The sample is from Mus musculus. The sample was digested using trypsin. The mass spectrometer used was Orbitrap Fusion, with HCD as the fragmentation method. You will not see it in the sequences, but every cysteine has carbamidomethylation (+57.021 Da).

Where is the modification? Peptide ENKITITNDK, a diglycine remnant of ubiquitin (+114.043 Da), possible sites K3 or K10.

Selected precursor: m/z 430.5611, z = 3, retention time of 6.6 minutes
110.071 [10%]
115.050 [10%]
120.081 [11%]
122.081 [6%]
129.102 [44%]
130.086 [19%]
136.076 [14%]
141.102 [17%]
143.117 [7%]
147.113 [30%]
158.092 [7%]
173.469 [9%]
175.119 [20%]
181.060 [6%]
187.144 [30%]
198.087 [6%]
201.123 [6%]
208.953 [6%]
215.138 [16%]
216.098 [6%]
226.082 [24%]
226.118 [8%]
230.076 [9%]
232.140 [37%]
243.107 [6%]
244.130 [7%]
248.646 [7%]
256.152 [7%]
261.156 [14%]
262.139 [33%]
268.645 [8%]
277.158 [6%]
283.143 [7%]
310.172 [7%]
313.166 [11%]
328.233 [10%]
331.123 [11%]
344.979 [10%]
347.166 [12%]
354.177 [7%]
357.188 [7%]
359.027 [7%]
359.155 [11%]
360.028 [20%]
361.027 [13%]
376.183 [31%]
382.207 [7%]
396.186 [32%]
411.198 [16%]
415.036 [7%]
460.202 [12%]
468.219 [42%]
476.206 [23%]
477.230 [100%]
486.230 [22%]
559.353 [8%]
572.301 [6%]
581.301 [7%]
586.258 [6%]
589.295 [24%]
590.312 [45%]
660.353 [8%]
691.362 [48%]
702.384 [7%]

ENK[GG]ITITNDK, modified at K3. Ion(s) y4 at 477.230, y5 at 590.312 and y6 at 691.362: match for K3, no match for K10.

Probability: 99%
Peak labels: y1-H2O 129.102, y1-NH3 130.086, y1 147.113, IT-CO internal 187.144, IT internal 215.138, a2 216.098, b2-H2O 226.082, ND internal 230.076, y2-H2O 244.130, y2 262.139, TND internal 331.123, NK[GG] internal 357.188, y3-NH3 359.155, y3 376.183, y4-NH3 460.202, b3-H2O 468.219, y4 477.230, b3 486.230, y5-H2O 572.301, b4-H2O 581.301, y5 590.312, y6 691.362